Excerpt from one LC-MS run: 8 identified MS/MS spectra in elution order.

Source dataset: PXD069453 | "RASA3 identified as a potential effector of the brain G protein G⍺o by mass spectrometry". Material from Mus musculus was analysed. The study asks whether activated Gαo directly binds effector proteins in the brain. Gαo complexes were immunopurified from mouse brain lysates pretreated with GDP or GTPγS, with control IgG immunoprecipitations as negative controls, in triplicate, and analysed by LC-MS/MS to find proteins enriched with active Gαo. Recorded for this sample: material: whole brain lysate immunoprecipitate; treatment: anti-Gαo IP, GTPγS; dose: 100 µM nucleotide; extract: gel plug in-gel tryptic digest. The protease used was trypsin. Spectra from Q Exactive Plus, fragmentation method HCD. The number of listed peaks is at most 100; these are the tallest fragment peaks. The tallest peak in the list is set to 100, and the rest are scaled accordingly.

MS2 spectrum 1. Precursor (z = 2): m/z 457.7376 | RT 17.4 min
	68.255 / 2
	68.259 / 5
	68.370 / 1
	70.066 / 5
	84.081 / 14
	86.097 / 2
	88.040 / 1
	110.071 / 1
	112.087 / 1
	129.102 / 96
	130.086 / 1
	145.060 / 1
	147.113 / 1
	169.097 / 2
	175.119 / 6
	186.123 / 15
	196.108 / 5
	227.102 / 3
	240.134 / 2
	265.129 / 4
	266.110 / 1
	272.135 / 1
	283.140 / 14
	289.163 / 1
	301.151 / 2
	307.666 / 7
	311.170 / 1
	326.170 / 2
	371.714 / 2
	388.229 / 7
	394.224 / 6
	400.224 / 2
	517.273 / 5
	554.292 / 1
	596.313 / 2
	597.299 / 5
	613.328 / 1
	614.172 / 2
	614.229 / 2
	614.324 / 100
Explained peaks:
175.119: y1 +R
289.163: y2 +N
388.229: y3 +V
517.273: y4 +E
614.324: y5 +P
307.666: y5++
371.714: y6++ +K
400.224: y7++ +G
301.151: b3 +DGK
272.135: y2-NH3
596.313: y5-H2O
597.299: y5-NH3
283.140: b3-H2O
88.040: a1
145.060: a2
186.123: GK internal
227.102: PE internal
326.170: PEV internal
70.066: imm P
84.081: imm K-NH3
112.087: imm R-NH3
ID: DGKPEVNR (near certain, 99%)
Monoisotopic mass: 913.4617 Da | Cleavages seen: 7 of 7 | Order not fixed by the main ion series: none

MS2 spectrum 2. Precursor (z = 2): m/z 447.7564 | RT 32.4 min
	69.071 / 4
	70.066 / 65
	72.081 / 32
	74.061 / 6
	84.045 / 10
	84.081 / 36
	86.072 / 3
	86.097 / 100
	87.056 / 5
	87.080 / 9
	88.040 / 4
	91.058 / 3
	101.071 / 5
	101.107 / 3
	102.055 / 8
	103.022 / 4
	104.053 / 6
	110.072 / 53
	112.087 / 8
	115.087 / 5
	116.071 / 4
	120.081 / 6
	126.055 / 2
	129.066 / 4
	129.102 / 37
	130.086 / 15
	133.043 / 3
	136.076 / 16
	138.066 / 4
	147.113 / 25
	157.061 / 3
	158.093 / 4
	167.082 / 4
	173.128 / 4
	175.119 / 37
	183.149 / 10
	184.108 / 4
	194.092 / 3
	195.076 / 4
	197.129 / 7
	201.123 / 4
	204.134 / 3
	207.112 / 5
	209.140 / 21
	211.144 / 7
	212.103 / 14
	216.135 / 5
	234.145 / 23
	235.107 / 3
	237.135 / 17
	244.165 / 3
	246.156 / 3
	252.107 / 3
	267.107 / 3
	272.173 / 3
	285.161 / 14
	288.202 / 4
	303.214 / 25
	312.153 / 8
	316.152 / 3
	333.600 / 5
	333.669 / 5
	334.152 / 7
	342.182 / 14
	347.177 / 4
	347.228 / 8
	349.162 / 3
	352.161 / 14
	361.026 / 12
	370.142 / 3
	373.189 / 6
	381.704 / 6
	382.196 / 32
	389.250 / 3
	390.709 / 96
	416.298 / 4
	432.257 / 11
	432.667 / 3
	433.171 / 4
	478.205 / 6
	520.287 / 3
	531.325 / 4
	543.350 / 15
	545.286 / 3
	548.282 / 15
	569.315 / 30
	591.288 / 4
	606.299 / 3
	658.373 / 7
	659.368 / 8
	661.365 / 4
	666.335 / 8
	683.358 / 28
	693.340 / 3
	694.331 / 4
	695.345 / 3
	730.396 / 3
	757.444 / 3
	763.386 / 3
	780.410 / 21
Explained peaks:
147.113: y1 +K
234.145: y2 +S
347.228: y3 +I
543.350: y5 +PV
658.373: y6 +D
757.444: y7 +V
237.135: b2 +HV
352.161: b3 +D
548.282: b5 +PV
661.365: b6 +I
129.102: y1-H2O
130.086: y1-NH3
216.135: y2-H2O
334.152: b3-H2O
209.140: a2
520.287: a5
312.153: VDP internal
70.066: imm P
72.081: imm V
84.081: imm K-NH3
86.097: imm L/I
88.040: imm D
101.107: imm K
110.072: imm H
ID: HVDPVISK (near certain, 99%)
Monoisotopic mass: 893.4971 Da | Cleavages seen: 6 of 7 | Order not fixed by the main ion series: P4-V5

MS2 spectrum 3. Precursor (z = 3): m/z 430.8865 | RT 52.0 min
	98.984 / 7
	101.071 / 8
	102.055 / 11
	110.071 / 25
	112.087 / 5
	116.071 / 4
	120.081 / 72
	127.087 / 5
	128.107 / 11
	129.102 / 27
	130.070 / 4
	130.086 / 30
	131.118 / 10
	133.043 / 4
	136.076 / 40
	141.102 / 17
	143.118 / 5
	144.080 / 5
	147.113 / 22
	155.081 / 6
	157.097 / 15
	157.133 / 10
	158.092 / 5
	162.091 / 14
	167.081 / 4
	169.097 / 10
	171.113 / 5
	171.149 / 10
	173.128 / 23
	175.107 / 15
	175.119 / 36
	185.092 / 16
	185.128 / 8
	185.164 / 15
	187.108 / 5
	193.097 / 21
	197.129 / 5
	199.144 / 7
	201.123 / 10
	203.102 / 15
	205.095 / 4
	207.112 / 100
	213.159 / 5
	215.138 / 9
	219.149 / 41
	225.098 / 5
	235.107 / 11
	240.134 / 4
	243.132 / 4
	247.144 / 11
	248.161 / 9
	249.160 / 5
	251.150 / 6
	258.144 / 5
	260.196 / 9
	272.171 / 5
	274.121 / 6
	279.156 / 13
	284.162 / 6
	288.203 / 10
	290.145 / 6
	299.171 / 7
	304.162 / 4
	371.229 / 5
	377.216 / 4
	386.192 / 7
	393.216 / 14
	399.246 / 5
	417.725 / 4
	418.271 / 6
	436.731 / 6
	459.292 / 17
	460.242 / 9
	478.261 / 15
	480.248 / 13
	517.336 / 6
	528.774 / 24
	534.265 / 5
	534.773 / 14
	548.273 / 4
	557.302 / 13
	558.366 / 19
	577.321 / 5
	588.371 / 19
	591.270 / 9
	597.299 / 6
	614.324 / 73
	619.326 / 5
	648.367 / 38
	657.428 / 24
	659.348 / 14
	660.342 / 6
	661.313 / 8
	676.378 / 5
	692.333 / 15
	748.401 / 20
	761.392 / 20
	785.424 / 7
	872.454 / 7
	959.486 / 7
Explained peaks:
175.119: y1 +R
377.216: y3 +TT
478.261: y4 +T
648.367: y6 +GL
785.424: y7 +H
393.216: y7++
872.454: y8 +S
436.731: y8++
959.486: y9 +S
480.248: y9++
528.774: y10++ +P
235.107: b2 +SF
158.092: y1-NH3
207.112: a2
304.162: a3
110.071: imm H
112.087: imm R-NH3
120.081: imm F
ID: SFPSSHGLTTTR (near certain, 99%)
Monoisotopic mass: 1289.6364 Da | Cleavages seen: 8 of 11 | Order not fixed by the main ion series: S1-F2, G7-L8

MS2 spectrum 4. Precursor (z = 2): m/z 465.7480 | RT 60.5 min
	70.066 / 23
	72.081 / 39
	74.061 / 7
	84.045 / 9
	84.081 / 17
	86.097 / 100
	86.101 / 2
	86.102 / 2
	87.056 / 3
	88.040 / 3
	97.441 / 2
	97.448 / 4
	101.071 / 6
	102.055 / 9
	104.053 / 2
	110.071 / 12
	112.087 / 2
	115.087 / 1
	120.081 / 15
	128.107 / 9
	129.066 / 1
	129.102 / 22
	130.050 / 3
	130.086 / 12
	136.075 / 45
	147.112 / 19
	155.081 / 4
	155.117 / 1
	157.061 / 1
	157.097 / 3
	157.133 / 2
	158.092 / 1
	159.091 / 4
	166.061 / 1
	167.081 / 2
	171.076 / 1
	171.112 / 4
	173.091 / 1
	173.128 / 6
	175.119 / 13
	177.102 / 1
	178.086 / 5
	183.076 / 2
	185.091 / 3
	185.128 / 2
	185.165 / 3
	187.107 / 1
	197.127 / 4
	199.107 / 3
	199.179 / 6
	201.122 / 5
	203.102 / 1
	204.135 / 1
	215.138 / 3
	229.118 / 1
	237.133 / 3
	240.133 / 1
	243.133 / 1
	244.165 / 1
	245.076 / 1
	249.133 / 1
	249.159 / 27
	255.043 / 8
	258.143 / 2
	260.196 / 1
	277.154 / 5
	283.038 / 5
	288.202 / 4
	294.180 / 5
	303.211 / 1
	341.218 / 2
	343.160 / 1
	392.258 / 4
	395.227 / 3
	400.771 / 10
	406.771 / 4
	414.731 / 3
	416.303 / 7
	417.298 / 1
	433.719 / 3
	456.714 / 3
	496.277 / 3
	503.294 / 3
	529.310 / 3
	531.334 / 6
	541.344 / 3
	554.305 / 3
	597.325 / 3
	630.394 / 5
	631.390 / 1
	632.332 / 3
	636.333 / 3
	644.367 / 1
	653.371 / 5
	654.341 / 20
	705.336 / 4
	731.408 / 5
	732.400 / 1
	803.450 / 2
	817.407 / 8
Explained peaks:
147.112: y1 +K
294.180: y2 +F
395.227: y3 +T
496.277: y4 +T
597.325: y5 +T
654.341: y6 +G
817.407: y7 +Y
277.154: b2 +LY
129.102: y1-H2O
130.086: y1-NH3
636.333: y6-H2O
249.159: a2
185.091: TT-H2O internal
203.102: TT internal
74.061: imm T
84.081: imm K-NH3
86.097: imm L/I
120.081: imm F
136.075: imm Y
ID: LYGTTTFK (near certain, 99%)
Monoisotopic mass: 929.4858 Da | Cleavages seen: 7 of 7 | Order not fixed by the main ion series: none

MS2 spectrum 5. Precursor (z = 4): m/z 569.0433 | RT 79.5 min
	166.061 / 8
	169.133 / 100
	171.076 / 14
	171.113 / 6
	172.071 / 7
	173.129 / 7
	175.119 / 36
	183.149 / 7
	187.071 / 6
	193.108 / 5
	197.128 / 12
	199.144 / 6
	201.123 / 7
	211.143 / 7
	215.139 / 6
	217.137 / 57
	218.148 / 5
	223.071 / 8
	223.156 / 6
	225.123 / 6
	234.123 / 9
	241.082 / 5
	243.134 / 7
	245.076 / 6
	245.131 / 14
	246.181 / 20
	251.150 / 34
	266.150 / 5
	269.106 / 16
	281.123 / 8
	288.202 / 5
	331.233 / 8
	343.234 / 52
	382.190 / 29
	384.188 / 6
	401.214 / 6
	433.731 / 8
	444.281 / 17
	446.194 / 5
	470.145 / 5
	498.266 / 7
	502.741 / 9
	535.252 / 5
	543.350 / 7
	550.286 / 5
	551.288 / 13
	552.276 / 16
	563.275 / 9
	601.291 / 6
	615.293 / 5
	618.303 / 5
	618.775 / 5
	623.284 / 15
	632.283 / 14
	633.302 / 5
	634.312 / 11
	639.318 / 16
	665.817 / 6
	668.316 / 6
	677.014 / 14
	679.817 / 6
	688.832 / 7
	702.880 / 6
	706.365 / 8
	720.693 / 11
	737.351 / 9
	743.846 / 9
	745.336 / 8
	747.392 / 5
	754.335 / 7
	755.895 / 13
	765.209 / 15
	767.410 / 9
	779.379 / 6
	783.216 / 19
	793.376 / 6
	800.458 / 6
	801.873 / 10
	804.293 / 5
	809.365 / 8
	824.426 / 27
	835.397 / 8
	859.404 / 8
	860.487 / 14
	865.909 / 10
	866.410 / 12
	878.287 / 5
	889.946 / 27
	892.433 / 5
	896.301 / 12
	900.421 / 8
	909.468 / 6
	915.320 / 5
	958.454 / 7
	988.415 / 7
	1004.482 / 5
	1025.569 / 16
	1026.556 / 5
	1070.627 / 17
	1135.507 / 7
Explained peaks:
246.181: y2 +VK
343.234: y3 +P
444.281: y4 +T
543.350: y5 +V
800.458: y7 +EQ
1025.569: y9 +PQ
706.365: y12++ +DRD
755.895: y13++ +V
824.426: y14++ +H
889.946: y15++ +M
639.318: y16+++ +H
677.014: y17+++ +L
720.693: y18+++ +M
245.131: b2 +LM
382.190: b6++
737.351: b12++
801.873: b13++ +E
865.909: b14++ +Q
217.137: a2
866.410: b14++ isotope
ID: LMLHMHVDRDPQEQVTPVK (near certain, 99%)
Monoisotopic mass: 2272.1456 Da | Cleavages seen: 14 of 18 | Order not fixed by the main ion series: D8-D10, P11-Q12, V18-K19

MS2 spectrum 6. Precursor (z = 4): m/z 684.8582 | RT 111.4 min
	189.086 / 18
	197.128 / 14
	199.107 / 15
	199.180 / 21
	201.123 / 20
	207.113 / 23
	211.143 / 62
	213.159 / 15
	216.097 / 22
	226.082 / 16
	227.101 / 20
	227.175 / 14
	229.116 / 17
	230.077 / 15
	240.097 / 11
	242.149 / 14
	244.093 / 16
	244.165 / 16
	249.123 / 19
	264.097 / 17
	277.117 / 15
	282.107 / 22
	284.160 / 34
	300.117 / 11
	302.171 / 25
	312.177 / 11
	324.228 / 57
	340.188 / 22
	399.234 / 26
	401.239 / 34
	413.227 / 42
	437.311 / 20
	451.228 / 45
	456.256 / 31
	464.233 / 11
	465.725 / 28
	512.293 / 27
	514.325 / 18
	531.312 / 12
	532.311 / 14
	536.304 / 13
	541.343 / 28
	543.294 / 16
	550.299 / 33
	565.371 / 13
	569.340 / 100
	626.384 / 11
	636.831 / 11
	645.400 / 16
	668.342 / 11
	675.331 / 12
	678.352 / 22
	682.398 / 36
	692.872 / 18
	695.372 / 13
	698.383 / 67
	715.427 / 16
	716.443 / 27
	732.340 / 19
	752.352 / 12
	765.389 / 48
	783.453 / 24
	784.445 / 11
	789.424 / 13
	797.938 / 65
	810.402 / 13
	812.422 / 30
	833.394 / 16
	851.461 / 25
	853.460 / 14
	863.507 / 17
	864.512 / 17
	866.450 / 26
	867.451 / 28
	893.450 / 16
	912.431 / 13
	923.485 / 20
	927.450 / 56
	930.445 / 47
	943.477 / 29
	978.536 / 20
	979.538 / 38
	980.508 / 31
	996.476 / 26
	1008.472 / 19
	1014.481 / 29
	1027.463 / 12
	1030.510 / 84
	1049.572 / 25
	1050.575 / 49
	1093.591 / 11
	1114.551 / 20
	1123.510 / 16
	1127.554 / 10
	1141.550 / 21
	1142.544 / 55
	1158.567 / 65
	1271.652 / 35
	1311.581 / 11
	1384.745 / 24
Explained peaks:
312.177: y2 +HR
413.227: y3 +T
207.113: y3++
512.293: y4 +V
682.398: y6 +GL
783.453: y7 +T
943.477: y8 +C(cam)
1030.510: y9 +S
1158.567: y10 +Q
1271.652: y11 +L
1384.745: y12 +L
692.872: y12++
797.938: y14++ +PI
399.234: b3 +RLE
456.256: b4 +G
569.340: b5 +I
698.383: b6 +E
812.422: b7 +N
927.450: b8 +D
464.233: b8++
1014.481: b9 +S
1142.544: b10 +Q
1141.550: y10-NH3
789.424: y14-NH3++
853.460: y15-NH3++
996.476: b9-H2O
541.343: a5
1114.551: a10
324.228: PIL internal
437.311: PILL internal
565.371: PILLQ internal
ID: RLEGIENDSQPILLQSC(cam)TGLVTHR (near certain, 99%)
Monoisotopic mass: 2735.4025 Da | Cleavages seen: 18 of 23 | Order not fixed by the main ion series: R1-E3, P11-I12, G19-L20, H23-R24

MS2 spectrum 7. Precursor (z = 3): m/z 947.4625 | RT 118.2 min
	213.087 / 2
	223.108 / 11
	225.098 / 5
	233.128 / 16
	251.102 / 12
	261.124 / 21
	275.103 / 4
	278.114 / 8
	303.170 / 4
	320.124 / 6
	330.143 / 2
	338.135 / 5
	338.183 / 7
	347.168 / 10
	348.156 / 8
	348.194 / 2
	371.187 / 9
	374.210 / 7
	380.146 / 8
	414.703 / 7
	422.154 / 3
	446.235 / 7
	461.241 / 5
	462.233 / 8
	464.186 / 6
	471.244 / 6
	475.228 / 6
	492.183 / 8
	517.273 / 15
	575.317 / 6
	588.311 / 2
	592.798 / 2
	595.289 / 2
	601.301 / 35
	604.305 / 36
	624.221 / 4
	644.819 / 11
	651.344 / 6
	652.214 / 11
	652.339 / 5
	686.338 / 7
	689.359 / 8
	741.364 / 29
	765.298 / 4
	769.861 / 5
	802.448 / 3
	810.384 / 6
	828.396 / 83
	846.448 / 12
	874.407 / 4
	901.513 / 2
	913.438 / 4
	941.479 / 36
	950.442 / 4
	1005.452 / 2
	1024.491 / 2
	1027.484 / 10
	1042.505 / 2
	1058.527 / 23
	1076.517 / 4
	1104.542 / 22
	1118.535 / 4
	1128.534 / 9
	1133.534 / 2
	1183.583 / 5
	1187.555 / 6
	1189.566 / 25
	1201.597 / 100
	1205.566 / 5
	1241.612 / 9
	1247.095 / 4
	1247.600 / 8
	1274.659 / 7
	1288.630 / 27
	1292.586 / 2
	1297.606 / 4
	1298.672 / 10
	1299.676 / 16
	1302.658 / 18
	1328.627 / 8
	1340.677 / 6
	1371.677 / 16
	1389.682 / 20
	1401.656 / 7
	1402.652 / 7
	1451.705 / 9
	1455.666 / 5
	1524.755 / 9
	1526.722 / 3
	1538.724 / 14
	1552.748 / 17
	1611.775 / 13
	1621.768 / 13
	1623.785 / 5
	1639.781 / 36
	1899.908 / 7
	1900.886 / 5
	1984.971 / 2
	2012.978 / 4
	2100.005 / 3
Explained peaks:
347.168: y3 +GDR
446.235: y4 +V
517.273: y5 +A
604.305: y6 +S
741.364: y7 +H
371.187: y7++
828.396: y8 +S
414.703: y8++
941.479: y9 +I
471.244: y9++
1104.542: y10 +Y
1201.597: y11 +P
601.301: y11++
1288.630: y12 +S
644.819: y12++
1451.705: y13 +Y
1538.724: y14 +S
769.861: y14++
1133.534: y20++
1247.095: y22++ +NI
1328.627: y23++ +Y
348.194: b3 +AIY
462.233: b4 +N
575.317: b5 +I
846.448: b7 +DR
1058.527: b9 +PD
1189.566: b10 +M
595.289: b10++
1302.658: b11 +I
1389.682: b12 +S
1552.748: b13 +Y
1639.781: b14 +S
1899.908: b16 +PY
2012.978: b17 +I
2100.005: b18 +S
1247.600: b22++
330.143: y3-NH3
810.384: y8-H2O
1183.583: y11-H2O
1371.677: b12-H2O
686.338: b12-H2O++
1621.768: b14-H2O
1274.659: a11
1524.755: a13
1611.775: a14
213.087: PD internal
223.108: SY-CO internal
225.098: SH internal
233.128: PY-CO internal
251.102: SY internal
261.124: PY internal
278.114: YN internal
320.124: SYS-H2O internal
338.135: SYS internal
338.183: ISH internal
348.156: YSP internal
374.210: PYI internal
461.241: SPYI internal
ID: AIYNIDRPDMISYSPYISHSAVGDR (near certain, 99%)
Monoisotopic mass: 2839.3599 Da | Cleavages seen: 19 of 24 | Order not fixed by the main ion series: A1-I2, D6-R7, P8-D9, G23-R25

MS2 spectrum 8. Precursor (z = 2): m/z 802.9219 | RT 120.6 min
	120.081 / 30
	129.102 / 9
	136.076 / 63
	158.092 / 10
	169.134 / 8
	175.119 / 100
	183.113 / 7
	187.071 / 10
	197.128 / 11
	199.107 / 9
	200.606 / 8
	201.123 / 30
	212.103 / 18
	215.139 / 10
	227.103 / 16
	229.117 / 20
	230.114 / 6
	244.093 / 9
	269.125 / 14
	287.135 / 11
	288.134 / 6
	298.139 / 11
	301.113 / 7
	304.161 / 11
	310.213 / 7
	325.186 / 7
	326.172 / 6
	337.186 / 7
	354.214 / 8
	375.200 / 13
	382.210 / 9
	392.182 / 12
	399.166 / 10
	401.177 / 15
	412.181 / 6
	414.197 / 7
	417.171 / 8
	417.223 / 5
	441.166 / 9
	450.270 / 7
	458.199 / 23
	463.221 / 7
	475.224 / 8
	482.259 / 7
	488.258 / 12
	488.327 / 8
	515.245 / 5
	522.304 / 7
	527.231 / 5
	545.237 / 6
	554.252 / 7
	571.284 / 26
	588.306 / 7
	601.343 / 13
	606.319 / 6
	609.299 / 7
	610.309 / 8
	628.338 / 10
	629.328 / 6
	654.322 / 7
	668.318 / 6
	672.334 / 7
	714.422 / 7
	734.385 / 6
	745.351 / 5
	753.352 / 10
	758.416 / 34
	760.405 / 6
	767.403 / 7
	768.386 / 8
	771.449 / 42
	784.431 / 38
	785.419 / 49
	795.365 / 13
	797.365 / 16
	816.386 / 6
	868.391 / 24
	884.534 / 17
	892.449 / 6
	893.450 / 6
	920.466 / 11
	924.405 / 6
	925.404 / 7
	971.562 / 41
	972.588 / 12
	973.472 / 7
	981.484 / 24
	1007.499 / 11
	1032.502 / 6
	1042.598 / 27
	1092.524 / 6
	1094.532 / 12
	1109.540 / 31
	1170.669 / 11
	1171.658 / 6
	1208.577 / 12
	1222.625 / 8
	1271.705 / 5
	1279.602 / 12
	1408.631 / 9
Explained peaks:
175.119: y1 +R
417.223: y3 +NQ
488.258: y4 +A
601.343: y5 +L
714.422: y6 +L
771.449: y7 +G
884.534: y8 +L
971.562: y9 +S
1042.598: y10 +A
1170.669: y11 +Q
1271.705: y12 +T
187.071: b2 +EG
158.092: y1-NH3
417.171: b4-H2O
545.237: b5-H2O
816.386: b8-H2O
269.125: QAS-H2O internal
287.135: QAS internal
120.081: imm F
ID: EGFTQASLGLLANQR (near certain, 99%)
Monoisotopic mass: 1603.8318 Da | Cleavages seen: 12 of 14 | Order not fixed by the main ion series: E1-G2, N13-Q14